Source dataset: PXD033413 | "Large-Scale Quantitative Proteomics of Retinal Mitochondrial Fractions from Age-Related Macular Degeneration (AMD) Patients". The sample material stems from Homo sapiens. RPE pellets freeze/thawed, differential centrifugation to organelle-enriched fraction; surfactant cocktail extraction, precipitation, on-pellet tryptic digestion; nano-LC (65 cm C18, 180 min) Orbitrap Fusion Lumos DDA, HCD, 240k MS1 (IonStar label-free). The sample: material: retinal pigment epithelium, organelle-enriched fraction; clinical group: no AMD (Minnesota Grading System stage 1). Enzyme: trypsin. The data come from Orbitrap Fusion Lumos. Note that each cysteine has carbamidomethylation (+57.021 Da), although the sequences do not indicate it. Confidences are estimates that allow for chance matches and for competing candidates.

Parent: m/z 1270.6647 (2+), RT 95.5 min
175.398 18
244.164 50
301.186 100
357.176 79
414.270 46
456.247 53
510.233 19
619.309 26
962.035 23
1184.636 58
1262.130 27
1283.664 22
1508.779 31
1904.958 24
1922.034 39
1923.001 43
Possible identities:
#1 GDIAVYPSGNARPTGGAGAVAMLIGPK [90%]
Modifications: none
Elemental formula: C111H182N32O34S
Intensity explained: 69%
Bond coverage: 7 of 26
Source protein: Hydroxymethylglutaryl-CoA synthase, mitochondrial (HMGCS2, P54868)
Neutral mass: 2539.315 Da
Cleavage: one end was not made by the enzyme
Stretches of unproven order: G1-D2, I3-A4, P7-L23, P26-K27
Peak assignments:
| m/z | ion |
|---|---|
| 244.164 | y2+ |
| 301.186 | y3+ |
| 357.176 | b4+ |
| 414.270 | y4+ |
| 456.247 | b5+ |
| 619.309 | b6+ |
| 1184.636 | y25++ |
| 1922.034 | y21+ |